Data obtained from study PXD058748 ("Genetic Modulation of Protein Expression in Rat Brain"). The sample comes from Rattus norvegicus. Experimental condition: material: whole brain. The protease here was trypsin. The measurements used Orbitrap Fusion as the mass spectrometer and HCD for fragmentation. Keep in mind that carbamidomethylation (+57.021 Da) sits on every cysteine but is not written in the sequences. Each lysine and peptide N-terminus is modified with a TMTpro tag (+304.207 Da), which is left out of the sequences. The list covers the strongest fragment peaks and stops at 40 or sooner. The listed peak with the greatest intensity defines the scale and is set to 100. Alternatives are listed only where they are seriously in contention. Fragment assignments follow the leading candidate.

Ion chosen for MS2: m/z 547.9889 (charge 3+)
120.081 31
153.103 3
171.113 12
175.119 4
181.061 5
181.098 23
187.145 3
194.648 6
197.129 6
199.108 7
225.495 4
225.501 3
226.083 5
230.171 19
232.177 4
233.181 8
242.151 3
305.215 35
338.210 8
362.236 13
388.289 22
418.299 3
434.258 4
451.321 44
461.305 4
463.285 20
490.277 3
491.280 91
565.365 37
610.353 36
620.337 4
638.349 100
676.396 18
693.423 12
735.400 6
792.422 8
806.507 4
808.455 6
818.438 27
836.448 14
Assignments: 638.349 = b3 | 491.280 = b2 | 451.321 = y1 | 565.365 = y2 | 610.353 = a3 | 305.215 = cleaved tag | 120.081 = Imm-F | 818.438 = b5-H2O | 181.098 = int(PT-H2O) | 463.285 = a2 | 676.396 = y3-NH3 | 836.448 = b5 | 362.236 = b1 | 171.113 = int(PT-CO) | 693.423 = y3 | 199.108 = int(PT) | 735.400 = b4 | 808.455 = a5 | 620.337 = b3-H2O | 806.507 = y4 | 242.151 = int(LQ)
Proposed peptide: GEFPTLQNK, probability 99%
Chemical formula: C62[13C]14H122N14[15N]4O21 | Calculated mass: 1640.9383 Da | Mass error: +4.0 ppm | Share of listed intensity explained: 82% | Backbone bonds with an ion: 8 of 8